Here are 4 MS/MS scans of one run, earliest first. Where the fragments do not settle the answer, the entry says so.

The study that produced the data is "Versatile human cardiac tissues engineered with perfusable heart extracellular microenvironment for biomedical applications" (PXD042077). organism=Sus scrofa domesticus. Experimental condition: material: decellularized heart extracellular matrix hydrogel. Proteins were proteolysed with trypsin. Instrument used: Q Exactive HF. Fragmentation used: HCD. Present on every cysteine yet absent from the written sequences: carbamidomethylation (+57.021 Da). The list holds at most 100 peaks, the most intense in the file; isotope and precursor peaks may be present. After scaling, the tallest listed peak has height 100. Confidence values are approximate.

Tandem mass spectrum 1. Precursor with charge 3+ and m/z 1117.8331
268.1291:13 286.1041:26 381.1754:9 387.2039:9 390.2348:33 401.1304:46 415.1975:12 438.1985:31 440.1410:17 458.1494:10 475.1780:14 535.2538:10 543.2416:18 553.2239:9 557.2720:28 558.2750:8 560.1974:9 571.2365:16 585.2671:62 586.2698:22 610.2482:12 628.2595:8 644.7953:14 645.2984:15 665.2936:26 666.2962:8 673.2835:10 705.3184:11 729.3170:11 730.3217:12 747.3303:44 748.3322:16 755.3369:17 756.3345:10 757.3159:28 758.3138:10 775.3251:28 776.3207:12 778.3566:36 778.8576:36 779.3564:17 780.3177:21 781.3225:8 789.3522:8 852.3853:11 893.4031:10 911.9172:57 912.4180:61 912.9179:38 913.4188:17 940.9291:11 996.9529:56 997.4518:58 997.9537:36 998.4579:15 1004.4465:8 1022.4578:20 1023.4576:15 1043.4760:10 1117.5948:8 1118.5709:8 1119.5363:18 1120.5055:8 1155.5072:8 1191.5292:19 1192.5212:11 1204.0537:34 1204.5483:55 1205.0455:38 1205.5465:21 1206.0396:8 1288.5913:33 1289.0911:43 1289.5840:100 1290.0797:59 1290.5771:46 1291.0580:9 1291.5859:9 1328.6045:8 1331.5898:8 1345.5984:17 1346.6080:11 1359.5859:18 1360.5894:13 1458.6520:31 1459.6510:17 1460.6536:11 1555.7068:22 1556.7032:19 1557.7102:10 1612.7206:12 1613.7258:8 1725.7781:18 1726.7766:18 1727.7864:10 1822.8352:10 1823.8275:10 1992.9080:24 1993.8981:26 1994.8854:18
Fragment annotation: no ion series assigned
Ranking: no confident match

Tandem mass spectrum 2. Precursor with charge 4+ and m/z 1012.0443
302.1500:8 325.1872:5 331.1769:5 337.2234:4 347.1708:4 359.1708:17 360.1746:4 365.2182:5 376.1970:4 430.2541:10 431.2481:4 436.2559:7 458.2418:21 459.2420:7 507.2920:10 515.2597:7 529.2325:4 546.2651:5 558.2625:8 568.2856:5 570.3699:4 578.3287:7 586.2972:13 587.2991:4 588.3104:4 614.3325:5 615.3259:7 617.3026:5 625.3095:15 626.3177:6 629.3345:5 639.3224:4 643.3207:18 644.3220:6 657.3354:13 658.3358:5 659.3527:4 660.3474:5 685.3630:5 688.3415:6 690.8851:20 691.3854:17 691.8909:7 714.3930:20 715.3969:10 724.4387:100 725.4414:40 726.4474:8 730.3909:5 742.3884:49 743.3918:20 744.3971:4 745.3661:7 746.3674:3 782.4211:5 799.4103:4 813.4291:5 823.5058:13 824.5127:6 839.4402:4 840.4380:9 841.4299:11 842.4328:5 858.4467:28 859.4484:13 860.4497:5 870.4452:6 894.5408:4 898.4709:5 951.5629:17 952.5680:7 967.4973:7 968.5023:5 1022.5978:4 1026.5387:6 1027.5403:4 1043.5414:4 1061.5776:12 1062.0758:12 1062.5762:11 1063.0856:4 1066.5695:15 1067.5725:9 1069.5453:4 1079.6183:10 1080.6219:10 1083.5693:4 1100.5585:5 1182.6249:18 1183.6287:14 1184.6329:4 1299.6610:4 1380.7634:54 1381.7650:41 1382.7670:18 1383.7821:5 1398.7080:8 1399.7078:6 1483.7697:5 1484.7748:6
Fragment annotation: no ion series assigned
Ranking: unassigned

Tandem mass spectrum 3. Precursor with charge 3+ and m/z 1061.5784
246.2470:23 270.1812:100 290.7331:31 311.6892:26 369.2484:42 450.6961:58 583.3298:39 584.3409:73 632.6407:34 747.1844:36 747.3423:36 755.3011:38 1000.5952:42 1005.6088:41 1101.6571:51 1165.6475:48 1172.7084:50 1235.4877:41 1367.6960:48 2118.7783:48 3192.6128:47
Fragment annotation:
* 1101.6571 = y10
* 1172.7084 = y11
* 584.3409 = b5
Ranking:
* QTQILAPPLPHAHLCADFAQLGTVTLLTR, 60%

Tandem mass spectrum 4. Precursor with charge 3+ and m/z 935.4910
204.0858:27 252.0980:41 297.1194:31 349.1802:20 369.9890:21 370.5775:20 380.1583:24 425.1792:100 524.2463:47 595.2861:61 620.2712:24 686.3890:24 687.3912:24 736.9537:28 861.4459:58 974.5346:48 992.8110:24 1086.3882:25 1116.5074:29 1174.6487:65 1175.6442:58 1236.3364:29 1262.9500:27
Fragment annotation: no ion series assigned
Ranking: unidentified